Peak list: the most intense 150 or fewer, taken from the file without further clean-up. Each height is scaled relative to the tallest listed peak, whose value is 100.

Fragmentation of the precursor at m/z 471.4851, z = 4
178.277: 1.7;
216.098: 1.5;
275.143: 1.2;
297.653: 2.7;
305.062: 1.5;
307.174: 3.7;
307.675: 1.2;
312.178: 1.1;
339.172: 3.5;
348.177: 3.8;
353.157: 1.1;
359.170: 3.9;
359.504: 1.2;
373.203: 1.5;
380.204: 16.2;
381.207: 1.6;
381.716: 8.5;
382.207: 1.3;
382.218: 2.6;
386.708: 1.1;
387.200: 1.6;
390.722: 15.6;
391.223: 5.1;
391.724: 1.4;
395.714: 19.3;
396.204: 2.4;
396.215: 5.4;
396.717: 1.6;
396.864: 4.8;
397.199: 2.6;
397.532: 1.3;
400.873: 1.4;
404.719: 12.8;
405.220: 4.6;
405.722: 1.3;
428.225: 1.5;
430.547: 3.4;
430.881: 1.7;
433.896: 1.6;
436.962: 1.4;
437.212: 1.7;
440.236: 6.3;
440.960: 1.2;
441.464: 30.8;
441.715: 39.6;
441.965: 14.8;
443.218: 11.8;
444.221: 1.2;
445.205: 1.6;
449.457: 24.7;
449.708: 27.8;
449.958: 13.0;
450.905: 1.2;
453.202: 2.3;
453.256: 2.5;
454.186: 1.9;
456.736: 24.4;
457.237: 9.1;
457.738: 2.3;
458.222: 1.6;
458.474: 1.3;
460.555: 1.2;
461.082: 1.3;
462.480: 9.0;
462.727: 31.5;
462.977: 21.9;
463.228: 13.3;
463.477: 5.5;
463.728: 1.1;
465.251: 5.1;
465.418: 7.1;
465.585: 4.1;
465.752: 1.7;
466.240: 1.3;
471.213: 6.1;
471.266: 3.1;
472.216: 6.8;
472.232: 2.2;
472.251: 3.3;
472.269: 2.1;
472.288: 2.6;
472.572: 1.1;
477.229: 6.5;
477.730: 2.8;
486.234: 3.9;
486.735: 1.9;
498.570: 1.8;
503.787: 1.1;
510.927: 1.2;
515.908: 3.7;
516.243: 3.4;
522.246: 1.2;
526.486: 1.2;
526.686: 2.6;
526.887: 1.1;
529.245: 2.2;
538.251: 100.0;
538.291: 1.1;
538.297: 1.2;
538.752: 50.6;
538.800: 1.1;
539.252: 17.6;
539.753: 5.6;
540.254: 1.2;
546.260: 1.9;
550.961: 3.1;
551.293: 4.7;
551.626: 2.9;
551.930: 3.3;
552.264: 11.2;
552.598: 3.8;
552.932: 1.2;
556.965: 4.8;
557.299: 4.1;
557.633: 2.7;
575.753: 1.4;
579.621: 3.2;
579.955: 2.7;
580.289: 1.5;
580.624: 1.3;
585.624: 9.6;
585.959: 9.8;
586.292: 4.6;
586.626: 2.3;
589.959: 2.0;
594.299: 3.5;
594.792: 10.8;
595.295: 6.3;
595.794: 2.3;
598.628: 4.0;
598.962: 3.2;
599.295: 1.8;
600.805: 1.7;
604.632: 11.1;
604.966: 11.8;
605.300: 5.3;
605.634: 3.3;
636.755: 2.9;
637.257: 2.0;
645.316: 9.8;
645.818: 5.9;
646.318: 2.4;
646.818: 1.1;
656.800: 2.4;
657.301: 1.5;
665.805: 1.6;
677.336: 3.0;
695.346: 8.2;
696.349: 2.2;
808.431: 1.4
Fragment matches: 312.18: y2 | 440.24: y3 | 428.23: y7^2 | 456.74: y8^2 | 538.25: y9^2 | 359.17: y9^3 | 594.79: y10^2 | 396.86: y10^3 | 645.32: y11^2 | 430.55: y11^3 | 510.93: y13^3 | 585.62: y15^3 | 604.63: y16^3 | 216.10: b3 | 353.16: b4 | 466.24: b5 | 594.30: b6 | 297.65: b6^2 | 695.35: b7 | 348.18: b7^2 | 808.43: b8 | 404.72: b8^2 | 486.23: b9^2 | 665.81: b13^2 | 529.25: y9-H2O^2 | 677.34: b7-H2O | 339.17: b7-H2O^2 | 395.71: b8-H2O^2 | 396.20: b8-NH3^2 | 477.23: b9-H2O^2 | 656.80: b13-H2O^2 | 457.24: internal QSLQ | 359.50: y9^3 13C | 396.22: b8-H2O^2 13C | 396.72: b8-H2O^2 13C2 | 397.20: y10^3 13C | 397.53: y10^3 13C2 | 405.22: b8^2 13C | 405.72: b8^2 13C2 | 430.88: y11^3 13C | 477.73: b9-H2O^2 13C | 486.74: b9^2 13C | 538.75: y9^2 13C | 539.25: y9^2 13C2 | 539.75: y9^2 13C3 | 585.96: y15^3 13C | 586.29: y15^3 13C2 | 586.63: y15^3 13C3 | 595.30: y10^2 13C | 595.79: y10^2 13C2 | 604.97: y16^3 13C | 605.30: y16^3 13C2 | 605.63: y16^3 13C3 | 645.82: y11^2 13C | 646.32: y11^2 13C2 | 646.82: y11^2 13C3 | 657.30: b13-H2O^2 13C | 696.35: b7 13C
Call: AGSHIQTLM[+31.9898]GSQSLQHR
How sure: probable, 90%
PTMs: dioxidation on M9; Precursor error: -0.1 ppm; Share of listed intensity explained: 48%; Protein: Leucine-rich repeat-containing protein 7 (Lrrc7, Q80TE7); Location: 1326-1342; Organism: Mus musculus; Measured neutral mass: 1881.911 Da; Residues whose order the peaks leave open: S11-S13, H16-R17

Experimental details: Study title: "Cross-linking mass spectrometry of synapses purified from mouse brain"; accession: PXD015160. This one is from Mus musculus. Sample details: material: hippocampal synaptosomes; treatment: DSSO cross-linking. Digest: trypsin. Fragment spectra were generated by CID and measured on LTQ Orbitrap.